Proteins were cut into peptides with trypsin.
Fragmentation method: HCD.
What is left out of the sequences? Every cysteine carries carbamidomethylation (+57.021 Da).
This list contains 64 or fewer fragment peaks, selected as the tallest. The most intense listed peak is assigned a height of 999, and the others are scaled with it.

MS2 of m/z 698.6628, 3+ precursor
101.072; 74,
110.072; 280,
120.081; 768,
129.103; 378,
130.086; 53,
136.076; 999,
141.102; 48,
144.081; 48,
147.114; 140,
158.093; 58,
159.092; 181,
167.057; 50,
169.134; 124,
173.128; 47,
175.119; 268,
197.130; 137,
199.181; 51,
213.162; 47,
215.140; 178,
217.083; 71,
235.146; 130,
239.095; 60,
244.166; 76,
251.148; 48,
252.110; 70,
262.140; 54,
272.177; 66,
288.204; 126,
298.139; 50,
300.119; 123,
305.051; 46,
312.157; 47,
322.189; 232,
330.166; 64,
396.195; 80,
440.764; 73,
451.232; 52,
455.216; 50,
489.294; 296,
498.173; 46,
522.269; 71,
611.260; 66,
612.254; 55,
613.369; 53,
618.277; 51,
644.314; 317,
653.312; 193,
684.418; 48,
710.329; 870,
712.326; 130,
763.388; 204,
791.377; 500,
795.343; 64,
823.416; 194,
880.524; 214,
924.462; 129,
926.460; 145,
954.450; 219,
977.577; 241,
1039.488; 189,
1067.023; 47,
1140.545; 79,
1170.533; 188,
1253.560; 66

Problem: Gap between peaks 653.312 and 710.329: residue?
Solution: The interval measures 57.017 and matches glycine (G), residue mass 57.021.

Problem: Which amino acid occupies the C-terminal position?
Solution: Arginine, symbol R.

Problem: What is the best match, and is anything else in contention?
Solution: RTQSGNFYTDTLGMAEFR (secure)

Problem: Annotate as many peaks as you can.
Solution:
136.08  immonium Y
710.33  y6
120.08  immonium F
791.38  b7
644.31  b6
175.12  y1
322.19  y2
954.45  b8
763.39  a7
823.42  y7
653.31  y5
1039.49  y9
1170.53  b10
215.14  int(TL)
197.13  int(TL-H2O)
712.33  b13-H2O++
924.46  y8
396.20  b7++
1140.55  y10
101.07  immonium Q
522.27  y4
217.08  int(TD)
1253.56  b11-H2O
330.17  int(DTL)
158.09  y1-NH3
451.23  y3
312.16  int(DTL-H2O)

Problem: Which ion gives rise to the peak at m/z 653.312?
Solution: m/z 653.312 = y5; the last 5 residues (MAEFR), charge 1+.

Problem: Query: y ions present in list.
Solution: y1, y2, y3, y4, y5, y6, y7, y8, y9 and y10.

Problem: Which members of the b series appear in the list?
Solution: b6, b7, b8 and b10.

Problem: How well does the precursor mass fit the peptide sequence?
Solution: Theoretical m/z = 698.6618, thus error = +1.4 ppm.